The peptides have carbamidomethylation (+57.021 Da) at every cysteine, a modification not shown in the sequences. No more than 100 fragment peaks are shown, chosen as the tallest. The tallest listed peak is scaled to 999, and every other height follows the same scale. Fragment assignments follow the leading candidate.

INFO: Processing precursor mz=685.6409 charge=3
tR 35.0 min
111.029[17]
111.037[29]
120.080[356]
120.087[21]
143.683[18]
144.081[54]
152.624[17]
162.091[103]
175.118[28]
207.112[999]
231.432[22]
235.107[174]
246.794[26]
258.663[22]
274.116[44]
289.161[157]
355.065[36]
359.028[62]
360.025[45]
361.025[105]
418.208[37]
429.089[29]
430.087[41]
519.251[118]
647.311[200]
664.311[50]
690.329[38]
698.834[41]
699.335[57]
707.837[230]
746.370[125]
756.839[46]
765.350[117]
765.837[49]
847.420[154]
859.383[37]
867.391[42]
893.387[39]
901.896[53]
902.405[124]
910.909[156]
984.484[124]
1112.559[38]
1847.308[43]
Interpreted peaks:
175.118	y1
289.161	y2
418.208	y3
519.251	y4
647.311	y5
746.370	y6
847.420	y7
984.484	y8
664.311	y11++
707.837	y12++
765.350	y13++
867.391	y15++
910.909	y16++
235.107	b2
698.834	y12-H2O++
756.839	y13-NH3++
901.896	y16-H2O++
902.405	y16-NH3++
207.112	a2
120.080	imm. F
699.335	y12-H2O++ isotope
Suggested sequence: SFSGFDSTNQHTVQTENR - 99%
Modified residues: none
Molecular formula: C85H127N27O33
Share of listed intensity explained: 78%
Bonds covered: 13 of 17
Protein: DnaJ homolog subfamily B member 9 (DNAJB9, Q9UBS3)
Organism: Homo sapiens
Stretches of unproven order: S1-F2, G4-F5, T8-Q10

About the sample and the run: This sample is of Homo sapiens origin. Acquired with HCD fragmentation.